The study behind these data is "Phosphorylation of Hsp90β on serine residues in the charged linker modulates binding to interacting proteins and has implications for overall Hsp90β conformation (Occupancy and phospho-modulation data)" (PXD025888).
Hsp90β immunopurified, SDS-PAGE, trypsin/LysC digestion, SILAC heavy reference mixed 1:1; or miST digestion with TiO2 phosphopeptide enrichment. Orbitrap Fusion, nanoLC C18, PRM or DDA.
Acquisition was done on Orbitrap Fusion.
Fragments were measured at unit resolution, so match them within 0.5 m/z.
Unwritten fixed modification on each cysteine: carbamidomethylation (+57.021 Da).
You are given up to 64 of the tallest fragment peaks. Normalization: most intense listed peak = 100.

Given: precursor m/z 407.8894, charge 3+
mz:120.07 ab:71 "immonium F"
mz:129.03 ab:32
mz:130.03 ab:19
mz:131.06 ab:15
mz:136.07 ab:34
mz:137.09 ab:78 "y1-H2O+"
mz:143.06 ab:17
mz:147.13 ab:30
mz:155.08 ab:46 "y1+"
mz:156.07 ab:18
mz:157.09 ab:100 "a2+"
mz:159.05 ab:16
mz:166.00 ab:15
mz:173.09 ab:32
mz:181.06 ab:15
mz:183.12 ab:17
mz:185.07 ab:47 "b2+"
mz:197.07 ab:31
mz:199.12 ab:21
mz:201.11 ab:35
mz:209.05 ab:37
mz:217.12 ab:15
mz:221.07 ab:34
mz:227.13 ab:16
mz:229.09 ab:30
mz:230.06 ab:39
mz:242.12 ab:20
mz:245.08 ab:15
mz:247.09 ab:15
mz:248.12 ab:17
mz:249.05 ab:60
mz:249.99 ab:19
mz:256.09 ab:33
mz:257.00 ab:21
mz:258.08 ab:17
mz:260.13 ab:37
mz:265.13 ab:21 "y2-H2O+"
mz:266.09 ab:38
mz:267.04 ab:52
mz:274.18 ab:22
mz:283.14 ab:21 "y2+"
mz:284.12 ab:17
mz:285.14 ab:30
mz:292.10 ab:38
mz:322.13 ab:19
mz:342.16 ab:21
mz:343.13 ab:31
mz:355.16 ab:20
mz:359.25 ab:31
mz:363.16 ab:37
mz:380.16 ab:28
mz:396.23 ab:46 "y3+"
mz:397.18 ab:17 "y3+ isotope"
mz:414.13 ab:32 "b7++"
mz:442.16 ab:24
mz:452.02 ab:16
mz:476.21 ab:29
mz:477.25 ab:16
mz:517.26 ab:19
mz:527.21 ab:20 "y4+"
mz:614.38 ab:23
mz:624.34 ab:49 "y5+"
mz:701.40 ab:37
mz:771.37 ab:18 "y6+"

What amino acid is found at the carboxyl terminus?
Lysine, symbol K.

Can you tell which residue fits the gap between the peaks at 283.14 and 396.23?
The gap comes to 113.09. The residue that fits is leucine or isoleucine (L/I), residue mass 113.08.

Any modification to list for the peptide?
Yes, report a heavy SILAC label on K10.

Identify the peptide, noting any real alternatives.
1) ALEHFPMLQK[Label:13C(6)15N(2)] (prob. 0.99)

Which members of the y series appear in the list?
y1, y2, y3, y4, y5 and y6.

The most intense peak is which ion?
Identity of m/z 157.09: a2+ - the first 2 residues (AL), charge 1+, minus CO.

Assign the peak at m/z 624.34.
Identity of m/z 624.34: y5+ - the last 5 residues (PMLQK), charge 1+.